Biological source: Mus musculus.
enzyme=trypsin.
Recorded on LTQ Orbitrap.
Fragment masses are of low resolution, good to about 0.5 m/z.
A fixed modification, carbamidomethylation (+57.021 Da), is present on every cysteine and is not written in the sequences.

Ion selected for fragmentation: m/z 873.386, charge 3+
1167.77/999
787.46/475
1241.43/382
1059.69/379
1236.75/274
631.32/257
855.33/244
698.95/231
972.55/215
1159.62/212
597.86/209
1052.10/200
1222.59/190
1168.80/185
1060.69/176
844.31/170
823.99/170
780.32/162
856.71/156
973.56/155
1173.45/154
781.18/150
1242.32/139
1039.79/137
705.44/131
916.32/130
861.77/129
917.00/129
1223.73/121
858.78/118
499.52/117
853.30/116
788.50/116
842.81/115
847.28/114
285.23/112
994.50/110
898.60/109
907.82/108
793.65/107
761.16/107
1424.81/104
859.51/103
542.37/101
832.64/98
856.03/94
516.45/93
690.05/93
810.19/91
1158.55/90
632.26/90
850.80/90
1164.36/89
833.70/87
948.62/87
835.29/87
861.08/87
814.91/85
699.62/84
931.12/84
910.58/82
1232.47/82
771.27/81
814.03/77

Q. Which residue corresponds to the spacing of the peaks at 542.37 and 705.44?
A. The residue matching the gap of 163.07 is tyrosine (Y), residue mass 163.06.

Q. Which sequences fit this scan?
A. HFGAEYKDMDSDYSGQGVDQLQK - high, 99%

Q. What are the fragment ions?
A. b(2) at 285.23, y(4) at 516.45, b(5) at 542.37, b(10)(2+) at 597.86, y(5) at 631.32, y(5) M+1 at 632.26, b(12)(2+) at 698.95, b(6) at 705.44, b(13)(2+) at 780.32, y(7) at 787.46, y(7) M+1 at 788.50, b(14)-H2O(2+) at 814.91, b(14)(2+) at 823.99, b(16)(2+) at 916.32, y(9) at 972.55, y(9) M+1 at 973.56, b(18)(2+) at 994.50, b(19)(2+) at 1052.10, y(10) at 1059.69, y(10) M+1 at 1060.69, y(21)(2+) at 1167.77, y(11) at 1222.59, y(11) M+1 at 1223.73, b(22)(2+) at 1236.75, y(22)(2+) at 1241.43, y(13) at 1424.81

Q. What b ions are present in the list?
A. b2, b5, b6, b10, b12, b13, b14, b16, b18, b19 and b22.

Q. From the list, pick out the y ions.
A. y4, y5, y7, y9, y10, y11, y13, y21 and y22.

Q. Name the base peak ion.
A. The peak at m/z 1167.77 belongs to y(21)(2+), i.e. the last 21 residues (GAEYKDMDSDYSGQGVDQLQK), charge 2+.